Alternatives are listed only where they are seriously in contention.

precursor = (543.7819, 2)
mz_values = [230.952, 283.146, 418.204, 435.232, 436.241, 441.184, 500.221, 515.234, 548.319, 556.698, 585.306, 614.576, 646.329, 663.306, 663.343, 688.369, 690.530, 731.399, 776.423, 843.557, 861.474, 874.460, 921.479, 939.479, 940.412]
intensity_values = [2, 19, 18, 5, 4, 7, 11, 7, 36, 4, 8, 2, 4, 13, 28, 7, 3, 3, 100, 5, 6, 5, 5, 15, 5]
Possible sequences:
  FYLDLYPR, probability 0.99
Modifications: none | Monoisotopic mass: 1085.5546 Da | Mass error: -4.9 ppm | Explained intensity: 70% | Bond coverage: 5 of 7 | Order taken from the database: Y6-R8
Annotation:
- 435.232: y_3
- 548.319: y_4
- 663.343: y_5
- 776.423: y_6
- 939.479: y_7
- 418.204: y_3-NH3
- 921.479: y_7-H2O
- 283.146: a_2

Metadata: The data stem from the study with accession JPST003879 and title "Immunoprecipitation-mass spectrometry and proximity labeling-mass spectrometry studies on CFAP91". The biological material was derived from Mus musculus. Conditions of this sample: method: nanoLC-MS/MS, timsTOF Pro. Cleaved with trypsin.